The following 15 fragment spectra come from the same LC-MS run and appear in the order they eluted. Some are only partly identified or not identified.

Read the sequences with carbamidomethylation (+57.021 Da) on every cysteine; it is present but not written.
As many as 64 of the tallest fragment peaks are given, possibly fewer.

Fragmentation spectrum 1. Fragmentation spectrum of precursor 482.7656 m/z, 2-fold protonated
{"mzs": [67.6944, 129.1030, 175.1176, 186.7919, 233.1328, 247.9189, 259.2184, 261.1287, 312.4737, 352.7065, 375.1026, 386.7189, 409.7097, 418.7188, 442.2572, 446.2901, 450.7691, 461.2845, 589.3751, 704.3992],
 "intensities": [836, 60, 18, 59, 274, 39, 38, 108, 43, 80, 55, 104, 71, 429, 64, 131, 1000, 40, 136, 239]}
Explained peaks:
461.28  y4
589.38  y5
704.40  y6
352.71  y6^2
261.13  b2
409.71  b7^2
129.10  y1-18
233.13  a2
450.77  p-64^2
Shortlist:
  M[+15.9949]LDKASRK: 99%
Calculated mass: 963.5172 Da
Protein's organism: Pseudomonas putida

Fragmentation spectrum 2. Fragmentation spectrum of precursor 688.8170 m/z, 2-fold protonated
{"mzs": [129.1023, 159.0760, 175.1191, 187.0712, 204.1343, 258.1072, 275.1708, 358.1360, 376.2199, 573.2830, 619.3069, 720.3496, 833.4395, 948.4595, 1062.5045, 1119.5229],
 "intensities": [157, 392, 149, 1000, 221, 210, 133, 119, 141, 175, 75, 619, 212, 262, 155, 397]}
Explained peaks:
204.13  y2
275.17  y3
376.22  y4
619.31  y6
720.35  y7
833.44  y8
948.46  y9
1062.50  y10
1119.52  y11
187.07  b2
258.11  b3
129.10  y1-18
159.08  a2
358.14  int. AGND
Shortlist:
  DAAGNDITNETAGK: 99%
Calculated mass: 1375.6216 Da
Protein's organism: Pseudomonas putida

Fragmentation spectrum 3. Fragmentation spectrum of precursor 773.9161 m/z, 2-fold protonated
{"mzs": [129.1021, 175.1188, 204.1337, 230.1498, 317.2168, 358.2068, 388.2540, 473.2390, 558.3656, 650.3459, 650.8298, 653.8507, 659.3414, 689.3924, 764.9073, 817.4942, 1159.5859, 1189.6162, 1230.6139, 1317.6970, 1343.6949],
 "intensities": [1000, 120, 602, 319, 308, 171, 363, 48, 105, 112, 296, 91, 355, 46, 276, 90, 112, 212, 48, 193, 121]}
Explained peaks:
204.13  y2
317.22  y3
388.25  y4
558.37  y6
689.39  y7
817.49  y8
1189.62  y11
1317.70  y12
659.34  y12^2
230.15  b2
358.21  b3
473.24  b4
1159.59  b10
1230.61  b11
1343.69  b12
129.10  y1-18
650.35  y12-18^2
650.83  y12-17^2
764.91  p-18^2
Shortlist:
  TKQDQEKMGIALGK: 99%
Calculated mass: 1545.8185 Da
Protein's organism: Pseudomonas putida

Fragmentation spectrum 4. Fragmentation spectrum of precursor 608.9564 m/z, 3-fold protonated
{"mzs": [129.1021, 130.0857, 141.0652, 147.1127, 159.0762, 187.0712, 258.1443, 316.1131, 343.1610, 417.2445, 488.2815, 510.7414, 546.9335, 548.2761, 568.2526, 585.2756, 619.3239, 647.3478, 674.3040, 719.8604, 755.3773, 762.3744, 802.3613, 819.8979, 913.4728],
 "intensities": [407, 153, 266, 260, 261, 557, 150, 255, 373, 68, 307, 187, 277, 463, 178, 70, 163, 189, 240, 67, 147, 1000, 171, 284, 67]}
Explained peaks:
147.11  y1
417.24  y4
488.28  y5
619.32  y6
719.86  y13^2
755.38  y14^2
819.90  y15^2
546.93  y15^3
585.28  y16^3
187.07  b2
316.11  b3
510.74  b9^2
568.25  b10^2
129.10  y1-18
130.09  y1-17
258.14  y2-17
159.08  a2
Shortlist:
  ADEAYRKADDAMAAAQK: 99%
Calculated mass: 1823.8472 Da
Protein's organism: Pseudomonas putida

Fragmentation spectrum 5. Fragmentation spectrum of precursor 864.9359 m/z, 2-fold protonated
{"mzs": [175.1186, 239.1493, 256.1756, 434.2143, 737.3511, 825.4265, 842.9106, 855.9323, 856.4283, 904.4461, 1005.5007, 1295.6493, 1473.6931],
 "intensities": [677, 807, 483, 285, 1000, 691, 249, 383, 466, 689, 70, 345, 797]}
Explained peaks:
175.12  y1
434.21  y3
904.45  y7
1473.69  y13
737.35  y13^2
256.18  b2
825.43  b8
1295.65  b12
239.15  b2-17
855.93  p-18^2
856.43  p-17^2
Shortlist:
  VRPGTAQDEVLEVCR: 90%
Calculated mass: 1727.8625 Da
Protein's organism: Pseudomonas putida

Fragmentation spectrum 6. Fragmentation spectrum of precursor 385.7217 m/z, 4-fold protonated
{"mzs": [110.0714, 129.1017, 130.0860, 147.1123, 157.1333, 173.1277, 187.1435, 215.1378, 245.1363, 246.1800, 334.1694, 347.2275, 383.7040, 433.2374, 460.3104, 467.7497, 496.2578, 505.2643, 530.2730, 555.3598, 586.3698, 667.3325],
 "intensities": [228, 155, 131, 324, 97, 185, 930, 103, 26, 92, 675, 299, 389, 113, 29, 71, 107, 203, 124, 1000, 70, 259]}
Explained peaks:
147.11  y1
246.18  y2
347.23  y3
460.31  y4
530.27  b4
667.33  b5
334.17  b5^2
383.70  b6^2
433.24  b7^2
505.26  b9^2
129.10  y1-18
130.09  y1-17
467.75  b8-18^2
496.26  b9-18^2
187.14  int. LT-28
215.14  int. LT
110.07  imm(H)
Shortlist:
  REIMHVVSGALTVK: 99%
Calculated mass: 1538.8603 Da
Protein's organism: Pseudomonas putida

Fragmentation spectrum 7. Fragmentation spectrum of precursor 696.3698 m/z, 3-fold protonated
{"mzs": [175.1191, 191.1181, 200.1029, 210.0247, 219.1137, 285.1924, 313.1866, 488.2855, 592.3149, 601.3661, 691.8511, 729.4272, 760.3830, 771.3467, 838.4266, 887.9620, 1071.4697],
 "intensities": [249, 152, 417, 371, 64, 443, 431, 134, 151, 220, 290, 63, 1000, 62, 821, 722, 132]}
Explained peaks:
175.12  y1
488.29  y4
601.37  y5
729.43  y6
691.85  y13^2
760.38  y14^2
838.43  y16^2
887.96  y17^2
200.10  b3
313.19  b4
285.19  a4
Shortlist:
  AGAIVGVHGLSSGDHQIALER: 90%
Calculated mass: 2086.0919 Da
Protein's organism: Pseudomonas putida

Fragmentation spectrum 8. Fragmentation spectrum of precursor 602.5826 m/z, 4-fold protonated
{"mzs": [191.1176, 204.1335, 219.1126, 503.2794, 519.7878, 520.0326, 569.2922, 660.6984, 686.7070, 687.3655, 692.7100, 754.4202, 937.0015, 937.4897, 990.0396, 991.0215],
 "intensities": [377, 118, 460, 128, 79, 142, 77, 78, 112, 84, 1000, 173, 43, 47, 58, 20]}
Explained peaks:
204.13  y2
754.42  y13^2
503.28  y13^3
990.04  y18^2
692.71  y19^3
519.79  y19^4
219.11  b2
191.12  a2
569.29  int. PGSLVD
Shortlist:
  AFLPGSLVDVRPVRDTTHLEGK: 60%

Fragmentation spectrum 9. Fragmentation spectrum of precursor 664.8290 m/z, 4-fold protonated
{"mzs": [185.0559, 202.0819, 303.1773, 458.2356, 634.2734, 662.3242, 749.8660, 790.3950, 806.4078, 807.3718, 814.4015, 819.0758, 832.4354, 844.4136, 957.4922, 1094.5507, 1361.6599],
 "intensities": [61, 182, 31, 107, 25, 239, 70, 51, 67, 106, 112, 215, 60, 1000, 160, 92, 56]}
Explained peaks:
303.18  y2
634.27  y5
844.41  y7
957.49  y8
1094.55  y9
814.40  y14^2
819.08  y22^3
202.08  b2
185.06  b2-17
Shortlist:
  SNSSARPESLGEYLAHLPLSDEQR: 90%
Calculated mass: 2655.2889 Da
Protein's organism: Pseudomonas putida

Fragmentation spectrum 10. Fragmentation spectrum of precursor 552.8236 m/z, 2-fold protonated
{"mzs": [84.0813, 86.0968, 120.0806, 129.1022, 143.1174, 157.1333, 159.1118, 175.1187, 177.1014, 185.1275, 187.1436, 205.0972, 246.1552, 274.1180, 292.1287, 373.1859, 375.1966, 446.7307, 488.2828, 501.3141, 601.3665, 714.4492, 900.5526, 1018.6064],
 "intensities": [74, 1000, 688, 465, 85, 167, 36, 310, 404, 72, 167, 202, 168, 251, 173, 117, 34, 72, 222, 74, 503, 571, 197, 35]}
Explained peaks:
175.12  y1
246.16  y2
375.20  y3
488.28  y4
601.37  y5
714.45  y6
900.55  y8
205.10  b2
292.13  b3
274.12  b3-18
373.19  b4-18
177.10  a2
86.10  imm(L/I)
120.08  imm(F)
Shortlist:
  GFSVILLEAR: 99%
Calculated mass: 1103.6339 Da
Protein's organism: Pseudomonas putida

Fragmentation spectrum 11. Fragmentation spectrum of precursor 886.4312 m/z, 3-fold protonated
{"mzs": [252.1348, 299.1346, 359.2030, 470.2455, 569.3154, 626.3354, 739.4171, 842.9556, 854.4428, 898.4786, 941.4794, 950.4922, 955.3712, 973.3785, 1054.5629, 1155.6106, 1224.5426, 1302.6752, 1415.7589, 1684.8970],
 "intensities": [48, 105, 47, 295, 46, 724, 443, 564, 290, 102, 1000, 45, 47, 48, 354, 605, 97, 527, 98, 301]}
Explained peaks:
470.25  y4
569.32  y5
626.34  y6
739.42  y7
854.44  y8
941.48  y9
1054.56  y10
1155.61  y11
1302.68  y12
1415.76  y13
1684.90  y16
842.96  y16^2
950.49  y18^2
973.38  b9
898.48  y17-17^2
299.13  b4-18
955.37  b9-18
Shortlist:
  ASGTYDYSQPATLFTLSDIGVSAHR: 99%
Calculated mass: 2656.2769 Da
Protein's organism: Pseudomonas putida

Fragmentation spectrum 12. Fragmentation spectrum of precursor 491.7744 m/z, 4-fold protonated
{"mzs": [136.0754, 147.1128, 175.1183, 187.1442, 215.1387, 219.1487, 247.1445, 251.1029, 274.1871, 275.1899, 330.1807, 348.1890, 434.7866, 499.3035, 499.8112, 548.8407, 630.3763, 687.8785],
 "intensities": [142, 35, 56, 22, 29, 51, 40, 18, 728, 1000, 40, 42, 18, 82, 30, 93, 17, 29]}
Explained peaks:
147.11  y1
187.14  y3^2
434.79  y7^2
499.30  y8^2
548.84  y9^2
630.38  y10^2
687.88  y11^2
247.14  b2
348.19  b3
330.18  b3-18
219.15  a2
136.08  imm(Y)
Shortlist:
  FVTLEDYVELREPLLK: 85%
  FVTLEDYLDLREPLLK: 10%
Calculated mass: 1963.0666 Da
Protein's organism: Pseudomonas putida

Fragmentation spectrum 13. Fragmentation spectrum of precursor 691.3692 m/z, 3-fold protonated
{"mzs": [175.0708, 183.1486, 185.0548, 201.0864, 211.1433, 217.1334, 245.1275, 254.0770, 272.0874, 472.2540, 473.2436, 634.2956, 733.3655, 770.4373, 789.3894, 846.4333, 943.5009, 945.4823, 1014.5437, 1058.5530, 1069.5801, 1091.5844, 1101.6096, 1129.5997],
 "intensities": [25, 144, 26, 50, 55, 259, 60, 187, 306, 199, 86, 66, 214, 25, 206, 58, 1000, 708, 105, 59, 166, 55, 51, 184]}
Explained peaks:
634.30  y5
733.37  y6
943.50  y8
472.25  y8^2
1014.54  y9
789.39  b7
945.48  b9
473.24  b9^2
1058.55  b10
1129.60  b11
1101.61  a11
183.15  int. PI-28
201.09  int. EA
211.14  int. PI
Shortlist:
  VRDEAFAVGLAPIVQAMER: 90%
Calculated mass: 2071.0884 Da
Protein's organism: Pseudomonas putida

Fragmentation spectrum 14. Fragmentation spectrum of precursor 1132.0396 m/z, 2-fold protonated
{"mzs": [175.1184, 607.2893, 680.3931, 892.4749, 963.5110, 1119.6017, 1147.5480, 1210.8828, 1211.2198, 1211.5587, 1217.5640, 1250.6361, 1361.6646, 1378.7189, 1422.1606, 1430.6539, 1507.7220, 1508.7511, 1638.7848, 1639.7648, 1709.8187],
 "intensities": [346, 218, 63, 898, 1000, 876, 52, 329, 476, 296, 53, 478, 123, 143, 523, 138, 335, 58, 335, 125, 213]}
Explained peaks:
680.39  y6
892.47  y8
963.51  y9
1119.60  y11
1250.64  y12
1638.78  y15
1709.82  y16
1361.66  y13-17
607.29  b6-18
Shortlist:
  TGTFFAMEQMGVAPDLTTFAK: 90%
Calculated mass: 2262.0701 Da
Protein's organism: Pseudomonas putida

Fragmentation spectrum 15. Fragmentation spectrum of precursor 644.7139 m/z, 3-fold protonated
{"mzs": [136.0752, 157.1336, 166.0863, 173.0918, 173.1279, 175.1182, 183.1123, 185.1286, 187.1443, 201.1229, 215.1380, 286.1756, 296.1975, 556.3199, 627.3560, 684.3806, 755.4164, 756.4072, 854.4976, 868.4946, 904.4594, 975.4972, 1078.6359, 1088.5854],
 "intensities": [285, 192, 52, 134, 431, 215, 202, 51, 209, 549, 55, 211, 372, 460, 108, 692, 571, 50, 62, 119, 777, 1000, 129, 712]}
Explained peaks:
175.12  y1
556.32  y5
627.36  y6
684.38  y7
755.42  y8
868.49  y9
1078.64  y11
173.09  b2
286.18  b3
854.50  b8
Shortlist:
  TALLIDNLPLLAGAPNGIR: 99%
Calculated mass: 1931.1204 Da
Protein's organism: Pseudomonas putida

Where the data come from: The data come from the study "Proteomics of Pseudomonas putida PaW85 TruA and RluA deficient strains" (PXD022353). Organism: Pseudomonas putida KT2440. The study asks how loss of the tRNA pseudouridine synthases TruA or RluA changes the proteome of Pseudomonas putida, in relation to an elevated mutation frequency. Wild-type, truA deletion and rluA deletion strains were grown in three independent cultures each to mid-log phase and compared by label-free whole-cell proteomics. Experimental condition: strain: PaW85 (KT2440 isogenic); material: whole cells; genotype: truA deletion; medium: M9 glucose + casamino acids; time: mid-log phase. The enzyme used for digestion was trypsin. Data were collected on LTQ Orbitrap XL.